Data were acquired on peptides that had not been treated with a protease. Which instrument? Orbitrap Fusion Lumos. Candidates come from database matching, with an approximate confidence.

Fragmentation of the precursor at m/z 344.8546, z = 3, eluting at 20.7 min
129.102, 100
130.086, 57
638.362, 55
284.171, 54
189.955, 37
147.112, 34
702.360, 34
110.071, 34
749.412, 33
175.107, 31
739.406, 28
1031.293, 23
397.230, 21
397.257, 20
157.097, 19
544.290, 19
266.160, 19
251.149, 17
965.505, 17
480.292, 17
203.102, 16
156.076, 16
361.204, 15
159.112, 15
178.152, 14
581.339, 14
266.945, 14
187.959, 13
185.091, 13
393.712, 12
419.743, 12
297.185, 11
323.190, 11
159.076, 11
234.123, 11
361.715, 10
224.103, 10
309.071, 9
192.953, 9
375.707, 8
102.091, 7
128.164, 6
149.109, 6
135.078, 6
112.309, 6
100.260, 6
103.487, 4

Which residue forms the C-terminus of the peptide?
Lysine, i.e. K.

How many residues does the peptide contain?
Its length is 9 residues.

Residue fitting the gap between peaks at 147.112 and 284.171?
Peak-to-peak difference 137.059; matches histidine (H), residue mass 137.059.

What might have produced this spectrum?
1. KTTGTM(ox)IHK	0.99

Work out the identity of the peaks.
* 110.071 = imm. H
* 129.102 = y1-H2O+
* 130.086 = y1-NH3+
* 147.112 = y1+
* 157.097 = b3-H2O++
* 266.160 = y2-H2O+
* 284.171 = y2+
* 397.257 = y3+
* 480.292 = y4-CH4SO+
* 544.290 = y4+
* 581.339 = y5-CH4SO+
* 638.362 = y6-CH4SO+
* 702.360 = y6+
* 739.406 = y7-CH4SO+

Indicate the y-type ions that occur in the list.
y1, y2, y3, y4 and y6.

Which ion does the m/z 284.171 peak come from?
Peak at m/z 284.171, assigned y2+: the last 2 residues (HK), charge 1+.